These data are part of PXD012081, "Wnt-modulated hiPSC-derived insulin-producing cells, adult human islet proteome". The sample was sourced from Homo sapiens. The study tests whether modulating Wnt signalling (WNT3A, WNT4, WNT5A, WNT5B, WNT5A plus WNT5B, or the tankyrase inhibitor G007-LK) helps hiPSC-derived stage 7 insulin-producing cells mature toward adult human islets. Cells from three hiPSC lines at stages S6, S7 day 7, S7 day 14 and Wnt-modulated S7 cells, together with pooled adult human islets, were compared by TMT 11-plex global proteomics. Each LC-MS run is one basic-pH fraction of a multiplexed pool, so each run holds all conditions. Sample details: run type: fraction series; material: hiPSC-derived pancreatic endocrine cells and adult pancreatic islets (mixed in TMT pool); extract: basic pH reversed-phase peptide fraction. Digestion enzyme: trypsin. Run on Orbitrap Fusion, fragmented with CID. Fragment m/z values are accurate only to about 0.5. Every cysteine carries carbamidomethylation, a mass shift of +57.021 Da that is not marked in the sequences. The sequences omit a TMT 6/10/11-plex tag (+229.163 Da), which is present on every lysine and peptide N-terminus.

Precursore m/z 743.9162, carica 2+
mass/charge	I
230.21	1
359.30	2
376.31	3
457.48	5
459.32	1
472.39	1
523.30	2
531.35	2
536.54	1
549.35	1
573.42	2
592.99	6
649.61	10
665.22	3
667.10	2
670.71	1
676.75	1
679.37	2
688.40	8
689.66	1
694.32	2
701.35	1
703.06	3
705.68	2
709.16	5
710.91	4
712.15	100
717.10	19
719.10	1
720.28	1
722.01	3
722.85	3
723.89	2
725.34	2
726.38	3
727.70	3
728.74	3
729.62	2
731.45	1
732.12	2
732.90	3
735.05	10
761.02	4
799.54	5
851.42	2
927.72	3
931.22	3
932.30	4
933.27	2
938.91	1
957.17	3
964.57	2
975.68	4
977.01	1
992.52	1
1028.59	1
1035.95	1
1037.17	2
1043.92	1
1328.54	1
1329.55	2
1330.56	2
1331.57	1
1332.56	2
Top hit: ELTDYLM[Oxidation]K
ID confidence: strong, 90%
Mods: oxidation on M7
Calculated mass: 1485.8155 Da
Precursor error: +1.6 ppm
Intensity explained: 9%
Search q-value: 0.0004
Precursor neutral mass: 1485.818 Da
What each peak is:
| m/z | ion |
|---|---|
| 376.31 | y1 |
| 688.40 | b4 |
| 735.05 | precursor-H2O²⁺ |
| 799.54 | y4 |